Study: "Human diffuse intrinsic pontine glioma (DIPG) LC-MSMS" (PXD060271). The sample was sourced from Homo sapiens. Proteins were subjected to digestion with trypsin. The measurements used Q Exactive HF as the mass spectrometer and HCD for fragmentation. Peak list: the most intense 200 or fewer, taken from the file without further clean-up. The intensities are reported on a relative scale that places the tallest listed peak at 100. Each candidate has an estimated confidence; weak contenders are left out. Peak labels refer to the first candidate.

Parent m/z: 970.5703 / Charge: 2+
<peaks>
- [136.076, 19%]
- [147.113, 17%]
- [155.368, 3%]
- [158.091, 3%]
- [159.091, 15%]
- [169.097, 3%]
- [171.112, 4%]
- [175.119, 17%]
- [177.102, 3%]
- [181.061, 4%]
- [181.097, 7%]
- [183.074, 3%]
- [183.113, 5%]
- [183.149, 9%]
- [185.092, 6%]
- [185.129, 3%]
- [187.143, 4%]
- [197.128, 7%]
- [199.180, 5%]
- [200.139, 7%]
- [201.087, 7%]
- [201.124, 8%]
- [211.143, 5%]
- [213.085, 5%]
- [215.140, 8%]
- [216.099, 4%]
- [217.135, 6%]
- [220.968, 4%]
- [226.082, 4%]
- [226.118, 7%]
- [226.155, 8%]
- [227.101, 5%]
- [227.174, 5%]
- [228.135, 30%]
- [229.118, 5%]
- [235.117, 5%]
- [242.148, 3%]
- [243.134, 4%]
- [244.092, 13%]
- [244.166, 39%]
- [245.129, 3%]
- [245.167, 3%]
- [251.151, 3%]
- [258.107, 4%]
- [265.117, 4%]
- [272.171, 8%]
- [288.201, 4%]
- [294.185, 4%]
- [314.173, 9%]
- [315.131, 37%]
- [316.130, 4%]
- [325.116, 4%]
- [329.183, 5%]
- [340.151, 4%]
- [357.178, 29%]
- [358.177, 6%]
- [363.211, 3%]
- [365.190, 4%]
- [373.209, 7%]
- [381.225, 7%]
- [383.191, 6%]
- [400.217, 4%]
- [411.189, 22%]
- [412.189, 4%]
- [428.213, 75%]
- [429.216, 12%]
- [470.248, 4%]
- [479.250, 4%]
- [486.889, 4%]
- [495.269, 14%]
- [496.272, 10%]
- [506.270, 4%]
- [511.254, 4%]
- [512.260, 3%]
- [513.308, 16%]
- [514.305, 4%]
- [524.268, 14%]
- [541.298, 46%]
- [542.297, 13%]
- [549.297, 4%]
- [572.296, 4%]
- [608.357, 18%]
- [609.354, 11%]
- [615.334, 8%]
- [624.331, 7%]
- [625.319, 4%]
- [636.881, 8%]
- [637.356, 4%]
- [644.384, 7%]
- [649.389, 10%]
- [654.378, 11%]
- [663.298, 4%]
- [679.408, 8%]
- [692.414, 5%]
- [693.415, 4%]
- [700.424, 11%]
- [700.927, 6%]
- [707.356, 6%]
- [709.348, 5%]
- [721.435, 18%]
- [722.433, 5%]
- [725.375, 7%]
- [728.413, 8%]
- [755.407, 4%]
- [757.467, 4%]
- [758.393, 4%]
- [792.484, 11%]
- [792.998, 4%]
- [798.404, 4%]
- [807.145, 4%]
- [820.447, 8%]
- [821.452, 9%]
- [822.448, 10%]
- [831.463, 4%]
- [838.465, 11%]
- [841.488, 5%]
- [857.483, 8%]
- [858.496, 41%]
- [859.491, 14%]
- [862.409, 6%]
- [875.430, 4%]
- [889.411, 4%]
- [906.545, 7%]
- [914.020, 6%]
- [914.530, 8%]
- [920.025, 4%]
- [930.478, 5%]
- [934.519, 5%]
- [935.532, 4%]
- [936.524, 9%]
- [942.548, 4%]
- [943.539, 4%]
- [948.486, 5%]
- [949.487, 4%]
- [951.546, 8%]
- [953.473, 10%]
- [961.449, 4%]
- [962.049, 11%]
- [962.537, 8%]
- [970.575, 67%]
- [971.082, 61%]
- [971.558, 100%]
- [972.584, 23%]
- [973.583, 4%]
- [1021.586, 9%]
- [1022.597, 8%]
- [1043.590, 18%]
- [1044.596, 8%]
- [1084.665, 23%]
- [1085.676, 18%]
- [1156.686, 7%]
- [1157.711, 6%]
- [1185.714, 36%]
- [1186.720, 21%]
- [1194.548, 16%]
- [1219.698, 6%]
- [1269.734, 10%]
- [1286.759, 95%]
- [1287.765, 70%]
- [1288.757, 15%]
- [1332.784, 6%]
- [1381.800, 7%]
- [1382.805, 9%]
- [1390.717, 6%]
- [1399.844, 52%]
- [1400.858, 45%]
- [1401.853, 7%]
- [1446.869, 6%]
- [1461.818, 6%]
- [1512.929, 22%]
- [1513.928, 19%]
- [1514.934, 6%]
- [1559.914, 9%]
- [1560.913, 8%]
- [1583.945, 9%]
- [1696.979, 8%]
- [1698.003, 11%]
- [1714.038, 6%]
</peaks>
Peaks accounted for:
m/z 147.113: y1
m/z 185.129: internal AL
m/z 187.143: internal IT-CO
m/z 197.128: internal IT-H2O
m/z 199.180: internal LI-CO
m/z 200.139: a2
m/z 201.087: internal EA
m/z 215.140: internal IT
m/z 216.099: internal NE-CO
m/z 226.082: internal NE-H2O
m/z 226.155: y2-H2O
m/z 227.174: internal LI
m/z 228.135: b2
m/z 235.117: internal HP
m/z 244.092: internal NE
m/z 244.166: y2
m/z 245.167: y2+i
m/z 251.151: internal LH
m/z 314.173: internal EAL
m/z 315.131: internal NEA
m/z 329.183: a3
m/z 340.151: b3-NH3
m/z 357.178: b3
m/z 381.225: y3
m/z 400.217: a4
m/z 411.189: b4-NH3
m/z 412.189: b4-NH3+i
m/z 428.213: b4
m/z 429.216: b4+i
m/z 495.269: y4
m/z 496.272: y4+i
m/z 524.268: b5-NH3
m/z 541.298: b5
m/z 542.297: b5+i
m/z 608.357: y5
m/z 637.356: b6-NH3
m/z 654.378: b6
m/z 700.424: y12^2
m/z 700.927: y12^2+i
m/z 721.435: y6
m/z 722.433: y6+i
m/z 792.484: y14^2
m/z 838.465: b8-H2O
m/z 858.496: y7
m/z 914.020: y16^2
m/z 914.530: y16^2+i
m/z 951.546: b9-H2O
m/z 962.049: precursor-NH3^2
m/z 970.575: precursor^2
m/z 971.082: precursor^2+i
m/z 1084.665: y9
m/z 1085.676: y9+i
m/z 1185.714: y10
m/z 1186.720: y10+i
m/z 1219.698: b11
m/z 1269.734: y11-NH3
m/z 1286.759: y11
m/z 1287.765: y11+i
m/z 1288.757: y11+2i
m/z 1332.784: b12
m/z 1382.805: y12-NH3
m/z 1399.844: y12
m/z 1400.858: y12+i
m/z 1401.853: y12+2i
m/z 1512.929: y13
m/z 1513.928: y13+i
m/z 1514.934: y13+2i
m/z 1559.914: b14
m/z 1560.913: b14+i
m/z 1696.979: b15
Proposed peptide: INEALITTILHLLNHPK [0.99]
PTMs: none; Chemical formula: C89H150N24O24; Cleavages seen: 15 of 16; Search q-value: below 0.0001; Protein match: Rapamycin-insensitive companion of mTOR (RICTOR, Q6R327); Position in protein: 223-239; Neutral mass: 1939.126 Da